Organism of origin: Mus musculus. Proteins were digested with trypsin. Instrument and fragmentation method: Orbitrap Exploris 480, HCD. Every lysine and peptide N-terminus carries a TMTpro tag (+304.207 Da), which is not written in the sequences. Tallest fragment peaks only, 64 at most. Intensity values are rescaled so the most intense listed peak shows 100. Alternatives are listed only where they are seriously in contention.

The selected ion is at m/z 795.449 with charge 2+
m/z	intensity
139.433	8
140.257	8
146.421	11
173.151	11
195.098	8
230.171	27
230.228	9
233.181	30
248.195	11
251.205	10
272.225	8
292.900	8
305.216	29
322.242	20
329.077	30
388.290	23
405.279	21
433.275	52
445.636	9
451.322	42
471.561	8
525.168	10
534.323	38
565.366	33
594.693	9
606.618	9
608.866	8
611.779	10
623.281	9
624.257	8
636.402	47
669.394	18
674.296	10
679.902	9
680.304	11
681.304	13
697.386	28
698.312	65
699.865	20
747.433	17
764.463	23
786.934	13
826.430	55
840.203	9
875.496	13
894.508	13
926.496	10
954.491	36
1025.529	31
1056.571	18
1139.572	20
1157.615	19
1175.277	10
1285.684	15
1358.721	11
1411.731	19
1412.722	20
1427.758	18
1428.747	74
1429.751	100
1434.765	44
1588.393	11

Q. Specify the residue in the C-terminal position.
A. Lysine, K.

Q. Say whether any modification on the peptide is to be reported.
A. No reportable modification.

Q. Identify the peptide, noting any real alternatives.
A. QTYEQANK
Confidence in the match: 99%

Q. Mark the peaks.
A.
451.322 → y1
565.366 → y2
636.402 → y3
764.463 → y4
1056.571 → y6
1157.615 → y7
433.275 → b1
534.323 → b2
697.386 → b3
826.430 → b4
954.491 → b5
1025.529 → b6
1139.572 → b7
747.433 → y4-NH3
875.496 → y5-H2O
405.279 → a1
669.394 → a3
926.496 → a5
786.934 → prec-NH3++
305.216 → intact tag

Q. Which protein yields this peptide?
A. Disks large homolog 3 (Dlg3, P70175), residues 790 to 797.